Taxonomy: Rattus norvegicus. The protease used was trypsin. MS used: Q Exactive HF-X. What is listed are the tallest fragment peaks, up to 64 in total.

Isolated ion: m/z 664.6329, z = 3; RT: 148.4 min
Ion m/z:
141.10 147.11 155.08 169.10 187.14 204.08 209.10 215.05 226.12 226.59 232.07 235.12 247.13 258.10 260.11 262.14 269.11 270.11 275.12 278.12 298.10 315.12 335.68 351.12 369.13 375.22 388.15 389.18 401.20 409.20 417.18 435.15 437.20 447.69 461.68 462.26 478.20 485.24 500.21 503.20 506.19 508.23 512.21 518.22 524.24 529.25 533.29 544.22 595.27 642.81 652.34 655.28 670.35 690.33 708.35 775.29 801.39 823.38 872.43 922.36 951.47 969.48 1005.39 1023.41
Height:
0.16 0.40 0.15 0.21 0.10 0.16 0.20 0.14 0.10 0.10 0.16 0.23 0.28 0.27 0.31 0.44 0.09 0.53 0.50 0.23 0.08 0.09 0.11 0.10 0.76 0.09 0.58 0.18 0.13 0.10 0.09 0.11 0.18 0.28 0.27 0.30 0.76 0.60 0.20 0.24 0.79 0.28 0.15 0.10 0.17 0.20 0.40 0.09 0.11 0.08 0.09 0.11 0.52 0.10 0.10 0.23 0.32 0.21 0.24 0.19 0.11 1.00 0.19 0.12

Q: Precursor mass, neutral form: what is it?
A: The calculation (m/z − 1.00728) × 3 returns 1990.877 Da.

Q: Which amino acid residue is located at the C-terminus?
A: K = lysine.

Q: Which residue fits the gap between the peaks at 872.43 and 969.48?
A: The gap is 97.05, which matches proline (P), residue mass 97.05.

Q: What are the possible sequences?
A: AC[+57.0215]HHPGDFTPAMHASLDK
Estimated confidence: confident

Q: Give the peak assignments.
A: 141.10: PA-CO internal; 147.11: y1; 155.08: PG internal; 169.10: PA internal; 204.08: a2; 209.10: HA internal; 232.07: b2; 235.12: HP internal; 247.13: HH-CO internal; 262.14: y2; 269.11: MH internal; 270.11: PGD internal; 275.12: HH internal; 298.10: C[+57.0215]H internal; 335.68: y6^2+; 351.12: b3-H2O; 369.13: b3; 375.22: y3; 388.15: b7^2+; 401.20: y7^2+; 417.18: PGDF internal; 435.15: C[+57.0215]HH internal; 437.20: PAMH internal; 461.68: b8^2+; 462.26: y4; 478.20: a4; 485.24: y9^2+; 503.20: b9-H2O^2+; 506.19: b4; 508.23: PAMHA internal; 512.21: b9^2+; 518.22: PGDFT internal; 533.29: y5; 595.27: PAMHAS internal; 652.34: y6-H2O; 670.35: y6; 775.29: b7; 801.39: y7; 872.43: y8; 922.36: b8; 951.47: y9-H2O; 969.48: y9; 1005.39: b9-H2O; 1023.41: b9

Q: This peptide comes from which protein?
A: Hemoglobin subunit alpha-1/2 (Hba1, P01946), residues 111 to 128 (shared; other genes: 4).

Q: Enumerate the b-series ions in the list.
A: b2, b3, b4, b7, b8 and b9.